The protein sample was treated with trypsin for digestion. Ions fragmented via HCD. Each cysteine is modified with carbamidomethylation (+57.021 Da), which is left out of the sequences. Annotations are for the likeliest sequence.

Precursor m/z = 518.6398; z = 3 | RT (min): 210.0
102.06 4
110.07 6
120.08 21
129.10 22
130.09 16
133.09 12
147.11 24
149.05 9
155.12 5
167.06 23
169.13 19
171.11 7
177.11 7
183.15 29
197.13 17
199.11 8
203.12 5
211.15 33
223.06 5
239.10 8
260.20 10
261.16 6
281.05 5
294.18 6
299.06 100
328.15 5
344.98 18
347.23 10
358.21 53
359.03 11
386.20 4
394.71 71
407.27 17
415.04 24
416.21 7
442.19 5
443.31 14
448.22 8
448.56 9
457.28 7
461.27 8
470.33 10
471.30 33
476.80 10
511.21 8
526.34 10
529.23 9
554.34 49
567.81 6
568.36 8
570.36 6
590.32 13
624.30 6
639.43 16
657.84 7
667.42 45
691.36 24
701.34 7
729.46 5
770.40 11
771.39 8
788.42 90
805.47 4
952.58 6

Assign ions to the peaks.
102.06 is immonium E; 120.08 is immonium F; 129.10 is y(1)-H2O; 130.09 is y(1)-NH3; 147.11 is y(1); 169.13 is a(2); 171.11 is PT-CO internal; 183.15 is PI-CO internal; 197.13 is b(2); 199.11 is PT internal; 211.15 is PI internal; 260.20 is y(2); 261.16 is IF internal; 294.18 is b(3); 328.15 is PTE internal; 347.23 is y(3); 358.21 is PIF internal; 386.20 is y(7)-NH3++; 394.71 is y(7)++; 407.27 is b(4); 442.19 is PTEN internal; 457.28 is VPIF internal; 461.27 is y(4); 471.30 is PIFL internal; 526.34 is a(5); 529.23 is PTENS internal; 554.34 is b(5); 570.36 is PIFLV internal; 590.32 is y(5); 639.43 is a(6); 667.42 is b(6); 691.36 is y(6); 770.40 is y(7)-H2O; 771.39 is y(7)-NH3; 788.42 is y(7)

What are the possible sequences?
PVPIFLVPTENSIK - firm

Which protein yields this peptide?
E3 ubiquitin-protein ligase DTX3L (DTX3L, Q8TDB6), residues 81 to 94.

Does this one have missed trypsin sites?
Missed cleavages: none.

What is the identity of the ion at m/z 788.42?
What appears at m/z 788.42 is y(7), namely the last 7 residues (PTENSIK), charge 1+.

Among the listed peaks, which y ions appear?
y1, y2, y3, y4, y5, y6 and y7.